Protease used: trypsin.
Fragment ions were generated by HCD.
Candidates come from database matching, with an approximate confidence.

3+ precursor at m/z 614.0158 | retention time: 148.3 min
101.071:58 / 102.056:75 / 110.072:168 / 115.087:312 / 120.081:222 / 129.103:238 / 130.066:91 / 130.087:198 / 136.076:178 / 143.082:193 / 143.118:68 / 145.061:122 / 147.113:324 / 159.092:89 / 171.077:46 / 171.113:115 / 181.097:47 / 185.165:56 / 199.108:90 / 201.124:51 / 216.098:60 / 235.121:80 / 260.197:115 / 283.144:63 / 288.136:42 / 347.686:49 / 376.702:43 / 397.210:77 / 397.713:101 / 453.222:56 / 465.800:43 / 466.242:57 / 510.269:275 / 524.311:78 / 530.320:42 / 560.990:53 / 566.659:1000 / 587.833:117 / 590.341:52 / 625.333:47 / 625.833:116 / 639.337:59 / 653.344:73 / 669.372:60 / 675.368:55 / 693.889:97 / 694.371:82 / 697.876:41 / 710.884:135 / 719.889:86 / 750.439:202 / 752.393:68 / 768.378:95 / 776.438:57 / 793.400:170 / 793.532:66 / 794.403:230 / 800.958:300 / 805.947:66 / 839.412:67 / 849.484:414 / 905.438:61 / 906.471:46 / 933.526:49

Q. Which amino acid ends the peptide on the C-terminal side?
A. The residue is lysine (K).

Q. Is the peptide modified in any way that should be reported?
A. No modification to report.

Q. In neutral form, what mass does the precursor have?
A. First m/z − 1.00728, then × 3: 1839.026 Da.

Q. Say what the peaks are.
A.
  147.113 y1
  260.197 y2
  524.311 y4
  639.337 y5
  768.378 y6
  905.438 y7
  453.222 y7^2
  693.889 y11^2
  750.439 y12^2
  800.958 y13^2
  849.484 y14^2
  566.659 y14^3
  590.341 y15^3
  143.082 b2
  129.103 y1-18
  130.087 y1-17
  115.087 a2
  102.056 Imm-E
  110.072 Imm-H
  136.076 Imm-Y

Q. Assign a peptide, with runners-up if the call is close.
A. {"AAPTLLRLVHEDYTLK": "99%"}